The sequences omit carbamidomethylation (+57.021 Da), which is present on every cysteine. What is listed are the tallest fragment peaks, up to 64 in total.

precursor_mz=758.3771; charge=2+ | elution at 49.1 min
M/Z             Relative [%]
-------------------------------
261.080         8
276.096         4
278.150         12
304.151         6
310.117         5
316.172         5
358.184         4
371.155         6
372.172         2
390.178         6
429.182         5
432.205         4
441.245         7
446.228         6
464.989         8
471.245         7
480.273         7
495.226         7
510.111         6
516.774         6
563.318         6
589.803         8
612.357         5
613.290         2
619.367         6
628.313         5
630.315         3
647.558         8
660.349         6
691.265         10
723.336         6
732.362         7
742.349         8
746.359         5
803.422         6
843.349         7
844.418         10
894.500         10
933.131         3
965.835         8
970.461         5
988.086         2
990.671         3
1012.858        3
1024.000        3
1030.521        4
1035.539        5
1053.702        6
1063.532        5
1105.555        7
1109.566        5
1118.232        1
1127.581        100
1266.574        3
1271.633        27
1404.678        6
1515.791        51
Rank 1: IMGSPWSPPVWMK, 0.90
Mods: none
Mass error: -1.2 ppm
Intensity explained: 32%
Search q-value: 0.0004
Neutral mass: 1514.740 Da
Assignments: 278.150 (y2), 660.349 (y5), 1030.521 (y8), 1127.581 (y9), 1271.633 (y11), 1109.566 (y9-H2O)

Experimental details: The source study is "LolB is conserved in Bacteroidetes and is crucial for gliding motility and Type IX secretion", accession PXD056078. Species of origin: Flavobacterium johnsoniae. The proteins were cleaved with trypsin. The instrument was timsTOF Pro.